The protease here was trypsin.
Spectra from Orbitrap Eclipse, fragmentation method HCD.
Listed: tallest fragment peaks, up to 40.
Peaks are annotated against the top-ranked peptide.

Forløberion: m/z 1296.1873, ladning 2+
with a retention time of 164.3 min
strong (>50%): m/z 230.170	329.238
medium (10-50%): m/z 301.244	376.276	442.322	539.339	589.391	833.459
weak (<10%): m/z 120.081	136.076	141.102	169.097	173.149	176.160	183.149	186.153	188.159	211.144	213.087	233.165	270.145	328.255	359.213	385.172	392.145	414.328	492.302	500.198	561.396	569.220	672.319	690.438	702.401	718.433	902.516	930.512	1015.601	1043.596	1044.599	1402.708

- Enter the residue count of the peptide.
  18 residues in total.

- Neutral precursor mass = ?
  Computed: 2590.360 Da. Method: (m/z − 1.00728) × 2.

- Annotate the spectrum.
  {"y1": 376.276, "y2": 539.339, "y3": 702.401, "y5": 902.516, "b1": 329.238, "b2": 442.322, "b3": 589.391, "b4": 718.433, "b5": 833.459, "b6": 930.512, "b7": 1043.596, "a1": 301.244, "a2": 414.328, "a3": 561.396, "a4": 690.438, "a7": 1015.601, "int PA-CO": 141.102, "int PA": 169.097, "int PL-CO": 183.149, "int PL": 211.144, "int DP": 213.087, "int PAT": 270.145, "int PATD": 385.172, "int FED": 392.145, "int PATDD": 500.198, "F immonium": 120.081, "Y immonium": 136.076, "whole tag": 230.170, "b7 iso1": 1044.599}

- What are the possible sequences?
  [TMT6plex]-VLFEDPLFPATDDSLYYK[TMT6plex]
Conf.: 0.99

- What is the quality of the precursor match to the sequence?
  That is an error of -0.5 ppm, since the calculated m/z is 1296.1879.

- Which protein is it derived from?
  Calpain-5 (Capn5, O08688), residues 25 to 42.